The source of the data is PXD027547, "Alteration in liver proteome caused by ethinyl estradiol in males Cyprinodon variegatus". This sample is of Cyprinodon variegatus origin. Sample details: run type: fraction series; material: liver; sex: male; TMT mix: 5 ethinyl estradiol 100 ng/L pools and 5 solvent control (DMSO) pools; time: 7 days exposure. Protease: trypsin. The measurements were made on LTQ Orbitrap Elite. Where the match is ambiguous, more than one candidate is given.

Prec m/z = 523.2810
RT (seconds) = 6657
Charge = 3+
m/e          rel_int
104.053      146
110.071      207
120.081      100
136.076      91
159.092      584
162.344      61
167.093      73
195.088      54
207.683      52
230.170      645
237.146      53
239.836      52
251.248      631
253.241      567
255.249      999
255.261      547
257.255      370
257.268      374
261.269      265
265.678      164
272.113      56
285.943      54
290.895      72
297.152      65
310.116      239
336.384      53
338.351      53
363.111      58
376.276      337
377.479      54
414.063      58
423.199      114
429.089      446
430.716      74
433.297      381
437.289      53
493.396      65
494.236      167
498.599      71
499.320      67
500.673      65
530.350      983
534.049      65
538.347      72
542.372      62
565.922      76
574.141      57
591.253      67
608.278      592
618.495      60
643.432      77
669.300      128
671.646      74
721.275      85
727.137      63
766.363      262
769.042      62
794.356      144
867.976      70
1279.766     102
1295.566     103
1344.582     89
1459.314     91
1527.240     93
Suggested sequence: HGDLANWMIPGK[+229.1629] [99%]
Mods: a TMT 6/10/11-plex tag on K12; Elemental formula: C68[13C]4H111N18[15N]O18S; Theoretical neutral mass: 1566.8180 Da; Intensity explained: 43%; Backbone bonds with an ion: 10 of 11; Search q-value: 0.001; Neutral mass: 1566.821 Da
Annotation: immonium M = 104.053; immonium H = 110.071; immonium W = 159.092; a2 = 167.093; b2 = 195.088; whole tag = 230.170; y3(2+) = 265.678; b3 = 310.116; y1 = 376.276; b4 = 423.199; y2 = 433.297; b5 = 494.236; y3 = 530.350; b6-NH3 = 591.253; b6 = 608.278; y4 = 643.432; a7 = 766.363; b7 = 794.356